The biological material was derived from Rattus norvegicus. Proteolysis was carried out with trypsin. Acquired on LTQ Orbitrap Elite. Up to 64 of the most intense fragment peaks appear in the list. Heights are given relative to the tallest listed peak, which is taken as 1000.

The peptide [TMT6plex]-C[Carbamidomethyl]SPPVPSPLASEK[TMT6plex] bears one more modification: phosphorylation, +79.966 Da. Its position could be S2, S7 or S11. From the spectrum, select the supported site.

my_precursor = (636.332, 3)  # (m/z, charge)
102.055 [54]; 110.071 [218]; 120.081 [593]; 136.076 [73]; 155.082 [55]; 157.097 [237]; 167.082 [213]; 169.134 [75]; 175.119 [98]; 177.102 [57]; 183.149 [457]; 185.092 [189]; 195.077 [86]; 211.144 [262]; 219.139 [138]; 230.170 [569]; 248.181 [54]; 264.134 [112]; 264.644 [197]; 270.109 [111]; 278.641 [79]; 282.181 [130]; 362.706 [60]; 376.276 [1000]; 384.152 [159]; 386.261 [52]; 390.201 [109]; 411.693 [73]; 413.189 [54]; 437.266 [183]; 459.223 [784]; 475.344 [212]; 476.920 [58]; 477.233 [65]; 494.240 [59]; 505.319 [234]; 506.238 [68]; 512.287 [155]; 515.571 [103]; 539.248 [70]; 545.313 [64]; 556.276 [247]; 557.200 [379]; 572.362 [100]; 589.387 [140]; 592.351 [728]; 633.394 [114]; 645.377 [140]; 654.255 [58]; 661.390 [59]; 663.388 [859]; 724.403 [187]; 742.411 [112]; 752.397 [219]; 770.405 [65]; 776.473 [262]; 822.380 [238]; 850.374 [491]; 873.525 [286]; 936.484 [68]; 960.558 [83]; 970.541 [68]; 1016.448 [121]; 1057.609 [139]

The residue carrying it is S2: [TMT6plex]-C[Carbamidomethyl]S[Phospho]PPVPSPLASEK[TMT6plex]. Judged by b2 at 557.200, b5 at 850.374 and y8 at 1057.609, the fit is to S2 and not to S7. Compatible with y3 at 592.351, y4 at 663.388 and b5 at 850.374: S2. Not compatible: S11.

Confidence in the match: confident
Peaks accounted for: immonium E at 102.055; int PS-CO at 157.097; int PS-H2O at 167.082; int PL-CO at 183.149; int PS at 185.092; int PL at 211.144; tag ion at 230.170; int PLA at 282.181; y1 at 376.276; b1 at 390.201; y6++ at 437.266; b2-H3PO4 at 459.223; y2 at 505.319; b3-H3PO4 at 556.276; b2 at 557.200; y3 at 592.351; y4-H2O at 645.377; b3 at 654.255; y4 at 663.388; b5-H3PO4 at 752.397; y5 at 776.473; a5 at 822.380; b5 at 850.374; y6 at 873.525; b7-H3PO4 at 936.484; y7 at 960.558; b7-H2O at 1016.448; y8 at 1057.609